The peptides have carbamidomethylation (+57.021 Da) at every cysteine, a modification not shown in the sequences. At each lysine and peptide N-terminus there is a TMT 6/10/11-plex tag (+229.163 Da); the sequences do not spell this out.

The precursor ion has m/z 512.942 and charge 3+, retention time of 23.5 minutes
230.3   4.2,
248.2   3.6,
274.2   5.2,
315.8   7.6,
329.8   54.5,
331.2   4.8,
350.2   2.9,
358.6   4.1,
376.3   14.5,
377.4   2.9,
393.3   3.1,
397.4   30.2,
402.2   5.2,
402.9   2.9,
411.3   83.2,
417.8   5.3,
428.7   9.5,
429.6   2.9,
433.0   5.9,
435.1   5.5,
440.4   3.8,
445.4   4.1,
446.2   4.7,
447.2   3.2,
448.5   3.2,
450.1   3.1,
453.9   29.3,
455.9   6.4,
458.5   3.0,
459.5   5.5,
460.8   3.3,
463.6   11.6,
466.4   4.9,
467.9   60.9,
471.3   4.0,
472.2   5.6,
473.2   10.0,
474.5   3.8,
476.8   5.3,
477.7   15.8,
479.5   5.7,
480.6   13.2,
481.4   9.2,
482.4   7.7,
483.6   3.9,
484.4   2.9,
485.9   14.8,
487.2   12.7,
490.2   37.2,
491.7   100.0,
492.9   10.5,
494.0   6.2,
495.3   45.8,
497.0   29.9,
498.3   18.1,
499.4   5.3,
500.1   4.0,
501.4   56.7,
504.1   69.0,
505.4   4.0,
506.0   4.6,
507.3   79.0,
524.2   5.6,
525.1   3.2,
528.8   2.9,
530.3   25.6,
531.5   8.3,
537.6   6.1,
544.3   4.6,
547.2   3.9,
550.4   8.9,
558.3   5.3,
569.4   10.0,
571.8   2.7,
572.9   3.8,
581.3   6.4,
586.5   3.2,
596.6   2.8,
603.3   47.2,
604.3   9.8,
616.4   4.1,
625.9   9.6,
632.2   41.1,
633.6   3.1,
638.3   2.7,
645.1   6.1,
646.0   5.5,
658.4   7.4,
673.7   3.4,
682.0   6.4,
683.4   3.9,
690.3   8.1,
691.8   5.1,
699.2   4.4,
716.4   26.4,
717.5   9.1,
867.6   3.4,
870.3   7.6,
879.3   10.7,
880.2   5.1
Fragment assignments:
- b4++, 411.3
- y8++, 504.1
- b5++, 467.9
- b3++, 329.8
- y5, 603.3
- y4, 490.2
- y6, 716.4
- b2, 530.3
- y4-NH3, 473.2
- y5 13C, 604.3
- y6 13C, 717.5
- b3, 658.4
- y4-H2O, 472.2
Top hit: YHQYILNSNR
Conf.: 99%
Other candidates: nothing close
Chemical formula: C66[13C]4H106N19[15N]O19
Calculated mass: 1535.8048 Da
Cleavages seen: 5 of 9
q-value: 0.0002
Organism: Homo sapiens
Residues whose order the peaks leave open: Y1-H2, N7-R10

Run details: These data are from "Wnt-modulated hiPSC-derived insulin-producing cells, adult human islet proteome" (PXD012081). Sample from Homo sapiens. Conditions of this sample: run type: fraction series; material: hiPSC-derived pancreatic endocrine cells and adult pancreatic islets (mixed in TMT pool); extract: basic pH reversed-phase peptide fraction. Protease: trypsin. MS instrument: Orbitrap Fusion | fragmentation: CID. Fragments were measured at unit resolution, so match them within 0.5 m/z.